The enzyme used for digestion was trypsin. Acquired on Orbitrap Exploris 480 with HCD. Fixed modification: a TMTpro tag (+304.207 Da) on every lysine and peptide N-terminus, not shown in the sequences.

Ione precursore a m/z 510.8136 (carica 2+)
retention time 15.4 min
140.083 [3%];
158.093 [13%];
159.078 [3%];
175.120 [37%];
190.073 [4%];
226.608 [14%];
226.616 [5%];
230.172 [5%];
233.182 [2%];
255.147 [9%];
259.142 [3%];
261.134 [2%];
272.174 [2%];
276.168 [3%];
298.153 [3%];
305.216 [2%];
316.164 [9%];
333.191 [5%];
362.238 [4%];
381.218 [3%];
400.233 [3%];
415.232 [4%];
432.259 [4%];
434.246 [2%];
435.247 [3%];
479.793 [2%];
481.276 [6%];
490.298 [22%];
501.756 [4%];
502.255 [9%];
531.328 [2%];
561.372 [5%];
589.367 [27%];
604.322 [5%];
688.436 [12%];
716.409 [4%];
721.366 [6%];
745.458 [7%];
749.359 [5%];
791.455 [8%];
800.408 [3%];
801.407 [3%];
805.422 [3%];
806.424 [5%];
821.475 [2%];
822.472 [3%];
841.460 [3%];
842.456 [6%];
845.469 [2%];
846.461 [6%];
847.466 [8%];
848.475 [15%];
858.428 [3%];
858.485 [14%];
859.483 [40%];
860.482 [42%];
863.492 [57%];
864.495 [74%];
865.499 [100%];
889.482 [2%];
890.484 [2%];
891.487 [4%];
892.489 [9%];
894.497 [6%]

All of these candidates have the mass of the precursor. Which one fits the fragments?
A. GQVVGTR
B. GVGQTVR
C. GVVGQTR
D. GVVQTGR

GQVVGTR, choice A. Compare the matched b and y ions: 10 for A, 2 for B, 4 for C and 4 for D.

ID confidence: almost certain
Peak assignments:
175.120	y1
276.168	y2
333.191	y3
432.259	y4
531.328	y5
362.238	b1
490.298	b2
589.367	b3
688.436	b4
745.458	b5
158.093	y1-17
259.142	y2-17
316.164	y3-17
415.232	y4-17
561.372	a3
305.216	tag ion